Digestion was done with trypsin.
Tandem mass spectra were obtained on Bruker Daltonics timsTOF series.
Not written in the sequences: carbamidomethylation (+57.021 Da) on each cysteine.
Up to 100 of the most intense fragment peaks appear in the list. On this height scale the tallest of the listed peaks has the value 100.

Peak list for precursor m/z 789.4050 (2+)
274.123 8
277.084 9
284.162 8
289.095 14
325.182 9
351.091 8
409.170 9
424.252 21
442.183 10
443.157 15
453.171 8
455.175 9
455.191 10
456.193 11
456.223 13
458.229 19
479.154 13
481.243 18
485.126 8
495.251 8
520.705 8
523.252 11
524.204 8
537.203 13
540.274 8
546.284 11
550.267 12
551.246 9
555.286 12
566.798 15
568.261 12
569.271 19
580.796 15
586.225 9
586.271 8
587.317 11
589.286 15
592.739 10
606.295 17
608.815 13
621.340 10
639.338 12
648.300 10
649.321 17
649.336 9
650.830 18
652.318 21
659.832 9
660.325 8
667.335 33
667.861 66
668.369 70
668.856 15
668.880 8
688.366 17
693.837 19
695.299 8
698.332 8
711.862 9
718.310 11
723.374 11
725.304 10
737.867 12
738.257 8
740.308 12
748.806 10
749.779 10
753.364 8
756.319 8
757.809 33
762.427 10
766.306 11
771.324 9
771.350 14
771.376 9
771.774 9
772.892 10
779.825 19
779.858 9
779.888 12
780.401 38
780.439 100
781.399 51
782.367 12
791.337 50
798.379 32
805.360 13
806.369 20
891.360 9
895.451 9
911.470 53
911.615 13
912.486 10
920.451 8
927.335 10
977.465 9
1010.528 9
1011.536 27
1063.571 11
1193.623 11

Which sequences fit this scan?
1) ENPNLVMPPKPADR - 99%

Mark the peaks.
- y4, 458.23
- y7, 780.44
- y8, 911.47
- y9, 1010.53
- y12++, 667.86
- b4, 455.19
- b5, 568.26
- b6, 667.34
- b7, 798.38
- b8, 895.45
- y7-H2O, 762.43
- b5-H2O, 550.27
- b5-NH3, 551.25
- b6-H2O, 649.34
- b13-NH3++, 693.84
- a5, 540.27
- a6, 639.34
- p-H2O++, 780.40
- int PNL, 325.18
- int PNLV, 424.25
- y12++ isotope, 668.37

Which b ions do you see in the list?
b4, b5, b6, b7 and b8.

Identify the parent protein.
Protein flightless-1 homolog (FLII, Q13045), residues 372 to 385.

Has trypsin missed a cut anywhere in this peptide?
Missed sites: 0.

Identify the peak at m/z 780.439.
For m/z 780.439, the assignment is y7: the last 7 residues (PPKPADR), charge 1+.